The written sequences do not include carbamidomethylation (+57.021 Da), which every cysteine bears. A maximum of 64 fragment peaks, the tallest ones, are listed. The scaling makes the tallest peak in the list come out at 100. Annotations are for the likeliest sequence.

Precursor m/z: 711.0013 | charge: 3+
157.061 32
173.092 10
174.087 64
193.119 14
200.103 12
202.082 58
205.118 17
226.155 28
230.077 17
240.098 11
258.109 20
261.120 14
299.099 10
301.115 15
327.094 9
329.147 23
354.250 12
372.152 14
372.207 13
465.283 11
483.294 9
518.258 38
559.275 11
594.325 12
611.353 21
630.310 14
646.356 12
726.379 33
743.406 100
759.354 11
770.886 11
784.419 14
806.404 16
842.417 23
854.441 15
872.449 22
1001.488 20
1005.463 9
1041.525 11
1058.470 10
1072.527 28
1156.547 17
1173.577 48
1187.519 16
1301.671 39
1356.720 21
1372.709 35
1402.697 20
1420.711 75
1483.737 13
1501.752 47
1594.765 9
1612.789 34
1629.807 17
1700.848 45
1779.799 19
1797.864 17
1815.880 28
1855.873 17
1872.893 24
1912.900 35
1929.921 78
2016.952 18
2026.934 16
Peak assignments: y2 at 261.12; y4 at 518.26; y5 at 646.36; y6 at 743.41; y6(2+) at 372.21; y7 at 872.45; y8 at 1001.49; y9 at 1072.53; y10 at 1173.58; y11 at 1301.67; y12 at 1372.71; y13 at 1501.75; y14 at 1629.81; y15 at 1700.85; y16 at 1815.88; y17 at 1872.89; y18 at 1929.92; y19 at 2016.95; b2 at 202.08; y3-H2O at 372.15; y6-NH3 at 726.38; y7-H2O at 854.44; y10-NH3 at 1156.55; y13-H2O at 1483.74; y14-NH3 at 1612.79; y14-H2O(2+) at 806.40; y15-NH3(2+) at 842.42; y16-H2O at 1797.86; y17-NH3 at 1855.87; y18-NH3 at 1912.90; b4-NH3 at 299.10; a2 at 174.09; internal-TA at 173.09; internal-AQ at 200.10; internal-PK at 226.16; internal-GGD at 230.08; internal-QE-H2O at 240.10; internal-QE at 258.11; internal-GGDA at 301.12; internal-AQE at 329.15; internal-PKK at 354.25; internal-EPKK at 483.29; internal-PKKEQ at 611.35
Top candidate: NSGGDAQEAKTAEEPKKEQN 0.99
Modifications: none | Chemical formula: C85H139N27O37 | Calculated mass: 2129.9825 Da | Backbone bonds with an ion: 17 of 19 | Order taken from the database: K17-E18, Q19-N20

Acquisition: Derived from Caenorhabditis elegans. Sample details: strain: syp-4::ha(ie29); gfp::cosa-1(meIs8); genotype: HA-tagged SYP-4, GFP-tagged COSA-1; material: meiotic nuclei from germline; time: young adult (48 hours after L1); medium: peptone-enriched nematode growth medium with E. coli OP50; treatment: bait: anti-HA antibody (SYP-4::HA); extract: anti-HA immunoprecipitation, in-gel digestion. Digestion enzyme: chymotrypsin.